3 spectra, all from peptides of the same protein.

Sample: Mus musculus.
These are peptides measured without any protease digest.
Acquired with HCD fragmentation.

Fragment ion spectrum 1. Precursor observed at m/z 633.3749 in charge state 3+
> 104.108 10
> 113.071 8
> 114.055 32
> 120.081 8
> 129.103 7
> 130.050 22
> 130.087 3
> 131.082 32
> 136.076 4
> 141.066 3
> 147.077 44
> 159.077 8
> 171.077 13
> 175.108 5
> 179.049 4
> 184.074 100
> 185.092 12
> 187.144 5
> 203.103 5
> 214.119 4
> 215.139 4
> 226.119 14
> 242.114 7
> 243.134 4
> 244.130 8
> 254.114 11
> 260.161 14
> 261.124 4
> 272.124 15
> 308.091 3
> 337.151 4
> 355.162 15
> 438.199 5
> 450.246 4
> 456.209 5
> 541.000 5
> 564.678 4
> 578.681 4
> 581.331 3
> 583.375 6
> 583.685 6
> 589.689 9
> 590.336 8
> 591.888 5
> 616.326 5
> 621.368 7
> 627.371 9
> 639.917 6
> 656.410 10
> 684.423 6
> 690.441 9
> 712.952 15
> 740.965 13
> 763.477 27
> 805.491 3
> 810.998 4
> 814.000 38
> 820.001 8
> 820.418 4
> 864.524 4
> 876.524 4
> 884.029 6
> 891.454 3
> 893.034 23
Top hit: (+42.01)-AGTTTIEAVKRKIQVLQ
Estimated confidence: secure
Fragment matches: 147.077 is y1+; 260.161 is y2+; 591.888 is y10++; 656.410 is y11++; 712.952 is y12++; 763.477 is y13++; 814.000 is y14++; 864.524 is y15++; 893.034 is y16++; 114.055 is b1+; 171.077 is b2+; 272.124 is b3+; 876.524 is b16++; 130.050 is y1-NH3+; 243.134 is y2-NH3+; 583.375 is y10-NH3++; 805.491 is y14-NH3++; 884.029 is y16-H2O++; 254.114 is b3-H2O+; 355.162 is b4-H2O+; 456.209 is b5-H2O+; 244.130 is a3+; 627.371 is prec-H2O+++; 131.082 is internal GT-CO; 141.066 is internal GT-H2O; 159.077 is internal GT; 175.108 is internal TT-CO; 185.092 is internal TT-H2O; 187.144 is internal TI-CO; 203.103 is internal TT; 215.139 is internal TI

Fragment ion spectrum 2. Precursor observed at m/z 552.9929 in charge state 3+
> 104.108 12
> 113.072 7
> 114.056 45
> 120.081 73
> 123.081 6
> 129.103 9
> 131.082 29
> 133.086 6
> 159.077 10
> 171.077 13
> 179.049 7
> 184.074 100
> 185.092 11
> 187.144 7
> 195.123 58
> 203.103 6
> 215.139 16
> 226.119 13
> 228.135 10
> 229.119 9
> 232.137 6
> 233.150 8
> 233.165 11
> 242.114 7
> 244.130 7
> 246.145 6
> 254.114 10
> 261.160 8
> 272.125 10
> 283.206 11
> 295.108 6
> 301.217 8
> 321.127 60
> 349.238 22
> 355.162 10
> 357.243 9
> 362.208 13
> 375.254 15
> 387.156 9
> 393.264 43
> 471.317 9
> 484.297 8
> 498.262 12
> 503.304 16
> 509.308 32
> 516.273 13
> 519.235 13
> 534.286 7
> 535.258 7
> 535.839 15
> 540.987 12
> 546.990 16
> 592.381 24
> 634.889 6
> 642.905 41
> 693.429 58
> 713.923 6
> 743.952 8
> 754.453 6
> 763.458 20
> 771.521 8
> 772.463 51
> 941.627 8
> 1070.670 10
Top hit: (+42.01)-AGTTTIEAVKRKIQV
Estimated confidence: secure
Fragment matches: 246.145 is y2+; 771.521 is y6+; 941.627 is y8+; 471.317 is y8++; 1070.670 is y9+; 535.839 is y9++; 592.381 is y10++; 642.905 is y11++; 693.429 is y12++; 743.952 is y13++; 772.463 is y14++; 114.056 is b1+; 171.077 is b2+; 272.125 is b3+; 228.135 is y2-H2O+; 229.119 is y2-NH3+; 763.458 is y14-H2O++; 254.114 is b3-H2O+; 355.162 is b4-H2O+; 244.130 is a3+; 546.990 is prec-H2O+++

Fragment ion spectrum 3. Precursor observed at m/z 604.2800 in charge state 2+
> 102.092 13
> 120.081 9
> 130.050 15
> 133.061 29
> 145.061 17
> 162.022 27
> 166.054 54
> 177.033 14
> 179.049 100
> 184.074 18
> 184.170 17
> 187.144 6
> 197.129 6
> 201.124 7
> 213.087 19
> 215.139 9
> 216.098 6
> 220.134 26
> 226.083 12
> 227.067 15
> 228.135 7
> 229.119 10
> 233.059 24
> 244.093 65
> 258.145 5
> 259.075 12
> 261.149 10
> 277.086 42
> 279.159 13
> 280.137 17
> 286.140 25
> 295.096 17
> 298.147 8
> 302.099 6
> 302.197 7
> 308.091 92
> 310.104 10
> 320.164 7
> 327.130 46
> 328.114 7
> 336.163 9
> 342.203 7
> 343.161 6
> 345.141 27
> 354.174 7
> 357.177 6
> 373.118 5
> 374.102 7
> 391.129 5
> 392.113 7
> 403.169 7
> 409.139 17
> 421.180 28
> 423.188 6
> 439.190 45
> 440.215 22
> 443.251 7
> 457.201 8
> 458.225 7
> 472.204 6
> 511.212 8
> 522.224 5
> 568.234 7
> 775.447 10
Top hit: DQTLLDLNEM(+15.99)
Estimated confidence: secure
Fragment matches: 166.054 is y1+; 295.096 is y2+; 409.139 is y3+; 522.224 is y4+; 244.093 is b2+; 345.141 is b3+; 458.225 is b4+; 277.086 is y2-H2O+; 391.129 is y3-H2O+; 392.113 is y3-NH3+; 226.083 is b2-H2O+; 227.067 is b2-NH3+; 327.130 is b3-H2O+; 328.114 is b3-NH3+; 440.215 is b4-H2O+; 216.098 is a2+; 342.203 is internal LLD; 343.161 is internal DLN; 357.177 is internal LNE; 443.251 is internal TLLD; 472.204 is internal DLNE

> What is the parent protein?
Tropomyosin 3, related sequence 7 (Tpm3-rs7, D3Z2H9).

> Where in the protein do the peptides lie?
AGTTTIEAVKRKIQV (2-16), AGTTTIEAVKRKIQVLQ (2-18), DQTLLDLNEM (239-248).

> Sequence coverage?
Out of 248 residues, 27; that is 11%.